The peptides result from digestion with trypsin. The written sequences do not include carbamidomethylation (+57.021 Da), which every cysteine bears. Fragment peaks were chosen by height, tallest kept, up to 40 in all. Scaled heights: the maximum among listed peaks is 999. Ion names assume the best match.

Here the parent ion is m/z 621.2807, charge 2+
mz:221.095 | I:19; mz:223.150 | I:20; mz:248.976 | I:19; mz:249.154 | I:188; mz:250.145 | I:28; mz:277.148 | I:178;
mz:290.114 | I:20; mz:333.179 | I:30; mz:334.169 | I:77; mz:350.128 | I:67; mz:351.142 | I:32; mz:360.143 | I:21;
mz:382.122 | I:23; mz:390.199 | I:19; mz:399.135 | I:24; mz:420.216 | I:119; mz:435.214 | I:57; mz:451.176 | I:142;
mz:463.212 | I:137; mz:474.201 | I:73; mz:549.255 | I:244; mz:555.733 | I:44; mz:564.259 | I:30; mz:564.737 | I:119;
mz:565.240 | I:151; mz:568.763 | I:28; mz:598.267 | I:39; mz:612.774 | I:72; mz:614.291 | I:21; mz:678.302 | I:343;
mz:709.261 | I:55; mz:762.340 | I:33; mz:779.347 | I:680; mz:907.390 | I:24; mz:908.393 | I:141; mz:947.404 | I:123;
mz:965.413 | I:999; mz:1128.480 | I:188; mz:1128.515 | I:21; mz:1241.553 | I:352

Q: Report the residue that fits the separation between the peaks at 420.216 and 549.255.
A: A difference of 129.039 is observed; it matches glutamate (E), residue mass 129.043.

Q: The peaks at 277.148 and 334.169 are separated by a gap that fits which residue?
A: The residue mass of glycine (G) is 57.021, which matches the gap of 57.021.

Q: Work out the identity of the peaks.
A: {"y9": 965.413, "y7": 779.347, "precursor": 1241.553, "y6": 678.302, "y5": 549.255, "a2": 249.154, "y10": 1128.480, "b2": 277.148, "y10^2+i": 565.240, "internal YGET": 451.176, "y8": 908.393, "b4": 463.212, "y9-18": 947.404, "y4": 420.216, "y10^2": 564.737, "b3": 334.169, "y9-18^2": 474.201, "precursor-17^2": 612.774, "y10-18^2": 555.733, "y7-17": 762.340, "y3": 333.179, "b5": 564.259}

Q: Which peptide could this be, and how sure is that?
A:
1. IYGETEESSAR, high

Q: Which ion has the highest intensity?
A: The peak at m/z 965.413 is the ion y9, which here means the last 9 residues (GETEESSAR), charge 1+.

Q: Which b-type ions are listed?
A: b2, b3, b4 and b5.

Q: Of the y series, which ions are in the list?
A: y3, y4, y5, y6, y7, y8, y9 and y10.